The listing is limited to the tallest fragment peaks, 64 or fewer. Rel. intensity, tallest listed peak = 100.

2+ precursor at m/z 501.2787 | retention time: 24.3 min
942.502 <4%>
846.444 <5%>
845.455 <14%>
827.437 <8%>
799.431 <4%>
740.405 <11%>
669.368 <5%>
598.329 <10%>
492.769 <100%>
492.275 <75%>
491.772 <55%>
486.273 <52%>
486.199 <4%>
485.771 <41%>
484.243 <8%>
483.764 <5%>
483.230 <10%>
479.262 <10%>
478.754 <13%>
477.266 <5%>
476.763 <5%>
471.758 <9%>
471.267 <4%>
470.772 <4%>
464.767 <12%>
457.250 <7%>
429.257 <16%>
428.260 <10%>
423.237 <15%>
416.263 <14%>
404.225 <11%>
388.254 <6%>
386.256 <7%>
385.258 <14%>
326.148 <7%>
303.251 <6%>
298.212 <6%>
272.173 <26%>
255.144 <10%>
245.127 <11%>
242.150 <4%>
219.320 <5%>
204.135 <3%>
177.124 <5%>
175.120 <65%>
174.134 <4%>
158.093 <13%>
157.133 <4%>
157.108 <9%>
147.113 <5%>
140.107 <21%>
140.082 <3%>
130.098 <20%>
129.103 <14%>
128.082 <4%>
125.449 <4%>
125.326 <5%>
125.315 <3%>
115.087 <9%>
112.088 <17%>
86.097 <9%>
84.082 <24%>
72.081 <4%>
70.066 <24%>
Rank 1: RQK[+56.0262]EAASR (confidence 75%) / QLRAEAASR (confidence 15%)
More than one sequence is compatible with the scan.
Ions assigned for the first candidate: 492.769 is prec-NH3(2+), 492.275 is prec-H2O(2+), 175.120 is y1, 112.088 is imm R-NH3, 845.455 is y7, 158.093 is y1-NH3, 404.225 is y4, 245.127 is y2-NH3, 740.405 is b6, 598.329 is b4, 157.108 is y1-H2O, 827.437 is b7, 669.368 is b5

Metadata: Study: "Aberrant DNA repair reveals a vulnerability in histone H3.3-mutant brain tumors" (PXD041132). Sample species: Homo sapiens. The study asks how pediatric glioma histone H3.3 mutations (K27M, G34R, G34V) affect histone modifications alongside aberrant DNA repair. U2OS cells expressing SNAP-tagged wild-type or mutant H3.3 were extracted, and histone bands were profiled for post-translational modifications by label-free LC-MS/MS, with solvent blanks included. The digesting enzyme was trypsin. Which instrument and fragmentation? Q Exactive HF and HCD.